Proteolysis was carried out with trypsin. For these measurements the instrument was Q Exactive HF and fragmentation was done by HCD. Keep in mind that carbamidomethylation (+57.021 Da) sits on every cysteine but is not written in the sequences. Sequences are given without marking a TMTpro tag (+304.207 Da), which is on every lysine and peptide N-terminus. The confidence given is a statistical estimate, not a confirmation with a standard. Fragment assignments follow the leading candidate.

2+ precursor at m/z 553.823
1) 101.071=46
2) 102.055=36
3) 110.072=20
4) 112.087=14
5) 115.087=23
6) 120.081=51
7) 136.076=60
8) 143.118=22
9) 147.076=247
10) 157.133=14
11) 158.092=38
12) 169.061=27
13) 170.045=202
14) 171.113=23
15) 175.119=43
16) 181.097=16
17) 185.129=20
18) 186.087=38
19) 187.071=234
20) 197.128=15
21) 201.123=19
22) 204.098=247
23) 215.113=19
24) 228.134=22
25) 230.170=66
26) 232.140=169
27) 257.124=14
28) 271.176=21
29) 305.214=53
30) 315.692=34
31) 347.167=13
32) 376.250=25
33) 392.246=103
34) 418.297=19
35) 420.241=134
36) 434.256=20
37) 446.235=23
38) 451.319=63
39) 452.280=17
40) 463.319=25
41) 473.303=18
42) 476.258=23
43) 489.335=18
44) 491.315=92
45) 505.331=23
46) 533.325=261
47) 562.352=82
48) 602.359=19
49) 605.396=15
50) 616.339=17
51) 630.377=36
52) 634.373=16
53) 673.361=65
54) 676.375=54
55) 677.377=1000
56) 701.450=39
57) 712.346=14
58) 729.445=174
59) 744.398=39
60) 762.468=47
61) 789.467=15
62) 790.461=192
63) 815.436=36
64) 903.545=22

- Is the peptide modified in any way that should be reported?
  None to report.

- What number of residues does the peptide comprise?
  It has 8 residues.

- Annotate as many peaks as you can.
  147.076	y1 +Q
204.098	y2 +G
392.246	b1 +S
491.315	b2 +V
562.352	b3 +A
677.377	b4 +D
790.461	b5 +I
903.545	b6 +L
186.087	y2-18
187.071	y2-17
473.303	b2-18
463.319	a2
762.468	a5
143.118	int VA-28
171.113	int VA
101.071	imm(Q)
305.214	whole tag

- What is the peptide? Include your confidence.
  1. SVADILGQ (99%)
Probably mixed in: DIPVIAAGGIVDGR (3+, m/z 552.99): y1 175.119, y2 232.140, y3 347.167, y4 446.235, b2 533.325, y6 616.339, b3 630.377, y7 673.361, b4 729.445, y8 744.398, y9 815.436